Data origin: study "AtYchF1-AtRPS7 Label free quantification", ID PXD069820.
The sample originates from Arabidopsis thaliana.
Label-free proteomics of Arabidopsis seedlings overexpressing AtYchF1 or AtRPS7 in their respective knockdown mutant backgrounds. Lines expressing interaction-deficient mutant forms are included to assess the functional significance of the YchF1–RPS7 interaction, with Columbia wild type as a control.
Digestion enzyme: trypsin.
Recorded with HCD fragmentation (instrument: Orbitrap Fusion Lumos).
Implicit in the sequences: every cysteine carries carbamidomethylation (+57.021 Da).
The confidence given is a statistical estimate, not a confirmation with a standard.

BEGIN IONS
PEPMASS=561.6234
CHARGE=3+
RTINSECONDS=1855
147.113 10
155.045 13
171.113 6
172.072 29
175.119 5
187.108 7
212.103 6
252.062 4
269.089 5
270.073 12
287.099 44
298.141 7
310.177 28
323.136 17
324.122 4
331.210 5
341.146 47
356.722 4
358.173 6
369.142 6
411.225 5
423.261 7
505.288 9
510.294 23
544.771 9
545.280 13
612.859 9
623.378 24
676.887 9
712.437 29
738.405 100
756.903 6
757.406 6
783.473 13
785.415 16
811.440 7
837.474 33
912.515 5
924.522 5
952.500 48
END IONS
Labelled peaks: [(147.113, "y1+ +K"), (187.108, "y2-NH3+")]
First choice: QPTELELGQAFHQGK [60%]
Measured neutral mass: 1681.848 Da
Probably co-isolated: GNDVDLSIYK, charge 2, m/z 562.29; its peaks: b2+ 172.072, b3+ 287.099, y2+ 310.177, y3+ 423.261, y4+ 510.294, y5+ 623.378, y6+ 738.405, y7+ 837.474, y8+ 952.500